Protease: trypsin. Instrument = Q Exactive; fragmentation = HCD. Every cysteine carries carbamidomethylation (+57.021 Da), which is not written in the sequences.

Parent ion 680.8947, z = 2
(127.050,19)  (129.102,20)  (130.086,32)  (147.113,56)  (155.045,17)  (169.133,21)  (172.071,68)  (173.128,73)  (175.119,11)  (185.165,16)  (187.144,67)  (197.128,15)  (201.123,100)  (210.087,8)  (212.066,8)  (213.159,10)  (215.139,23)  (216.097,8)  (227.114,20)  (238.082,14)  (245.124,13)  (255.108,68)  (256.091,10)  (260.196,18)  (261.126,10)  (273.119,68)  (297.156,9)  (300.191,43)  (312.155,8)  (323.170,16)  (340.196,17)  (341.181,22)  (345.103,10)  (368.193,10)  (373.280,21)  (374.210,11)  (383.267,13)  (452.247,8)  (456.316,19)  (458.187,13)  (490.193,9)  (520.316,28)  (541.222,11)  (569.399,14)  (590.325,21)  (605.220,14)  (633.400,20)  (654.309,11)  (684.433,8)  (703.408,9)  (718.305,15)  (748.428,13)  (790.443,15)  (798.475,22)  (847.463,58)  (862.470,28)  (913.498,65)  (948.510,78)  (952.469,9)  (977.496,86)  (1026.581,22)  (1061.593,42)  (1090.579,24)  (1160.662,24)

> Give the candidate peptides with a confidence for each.
TVVLTGSLSQLSR
Confidence: 99%
Not ruled out: n/a

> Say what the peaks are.
b2+: 201.123
y9+: 948.510
a2+: 173.128
y8+: 847.463
b3+: 300.191
y10+: 1061.593
y11+: 1160.662
y5+: 590.325
y7+: 790.443
y2-NH3+: 245.124
y1+: 175.119
y6+: 703.408

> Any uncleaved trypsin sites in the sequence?
Zero missed sites.

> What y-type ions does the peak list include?
y1, y5, y6, y7, y8, y9, y10 and y11.

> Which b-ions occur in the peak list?
b2 and b3.